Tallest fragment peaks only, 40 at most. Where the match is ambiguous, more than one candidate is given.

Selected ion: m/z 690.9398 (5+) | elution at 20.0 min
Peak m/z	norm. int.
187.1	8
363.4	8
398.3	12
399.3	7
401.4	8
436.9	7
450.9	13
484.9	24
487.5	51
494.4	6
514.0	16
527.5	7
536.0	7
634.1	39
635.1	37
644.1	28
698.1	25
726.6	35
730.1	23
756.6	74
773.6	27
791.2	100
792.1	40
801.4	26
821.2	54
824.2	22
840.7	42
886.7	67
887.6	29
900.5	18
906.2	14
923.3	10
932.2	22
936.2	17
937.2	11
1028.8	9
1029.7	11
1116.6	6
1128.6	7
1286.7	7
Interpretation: ARRPQYSNPPVQGEVMEGADNQGAGEQGRPVR
Posterior probability: 90%
Chemical formula: C142H228N50O49S
Calculated mass: 3449.6607 Da
Precursor neutral mass: 3449.663 Da
Cleavage: one end was not made by the enzyme
What each peak is: 487.5 is b8²⁺, 514.0 is y10²⁺, 527.5 is y4, 536.0 is b9²⁺, 634.1 is b11²⁺, 698.1 is b12²⁺, 726.6 is b13²⁺, 756.6 is y15²⁺, 791.2 is b14²⁺, 821.2 is y16²⁺, 840.7 is b15²⁺, 886.7 is y17²⁺, 906.2 is b16²⁺, 936.2 is y18²⁺, 1028.8 is y20²⁺

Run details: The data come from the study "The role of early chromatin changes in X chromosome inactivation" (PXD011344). The sample comes from Mus musculus. Proteins were digested with trypsin. Instrument = Orbitrap Fusion; fragmentation = HCD. Fragments were measured at unit resolution, so match them within 0.5 m/z.